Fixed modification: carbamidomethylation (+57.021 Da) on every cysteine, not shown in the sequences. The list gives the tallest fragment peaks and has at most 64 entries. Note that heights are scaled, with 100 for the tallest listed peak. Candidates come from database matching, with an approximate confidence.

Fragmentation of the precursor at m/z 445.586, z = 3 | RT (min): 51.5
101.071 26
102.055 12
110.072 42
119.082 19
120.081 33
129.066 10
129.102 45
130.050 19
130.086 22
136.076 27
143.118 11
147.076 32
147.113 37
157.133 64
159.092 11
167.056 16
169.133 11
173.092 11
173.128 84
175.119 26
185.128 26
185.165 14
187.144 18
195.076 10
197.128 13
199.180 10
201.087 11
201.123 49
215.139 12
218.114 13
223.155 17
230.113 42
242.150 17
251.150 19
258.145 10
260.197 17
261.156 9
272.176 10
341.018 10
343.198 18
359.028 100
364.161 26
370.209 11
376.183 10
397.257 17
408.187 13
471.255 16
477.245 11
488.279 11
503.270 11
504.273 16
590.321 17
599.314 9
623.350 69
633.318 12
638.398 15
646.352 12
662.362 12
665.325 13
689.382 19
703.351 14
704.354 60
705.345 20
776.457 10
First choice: TQIQQLPEHIK [almost certain]
Mods: none; Matched intensity: 29%; Cleavages seen: 8 of 10
Peak annotations: 101.071 is Imm-Q, 102.055 is Imm-E, 110.072 is Imm-H, 129.102 is y1-H2O, 130.086 is y1-NH3, 147.113 is y1, 230.113 is b2, 260.197 is y2, 343.198 is b3, 364.161 is internal PEH, 370.209 is internal QIQ, 397.257 is y3, 471.255 is b4, 477.245 is internal LPEH, 599.314 is b5, 623.350 is y5

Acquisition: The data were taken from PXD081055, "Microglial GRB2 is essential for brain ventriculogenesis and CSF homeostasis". In terms of species, the sample is from Mus musculus. Recorded for this sample: material: whole brain; genotype: wild type (Grb2 fl/fl control). Enzymatic digestion was performed using trypsin. Spectra were acquired by HCD fragmentation; the instrument was Q Exactive Plus.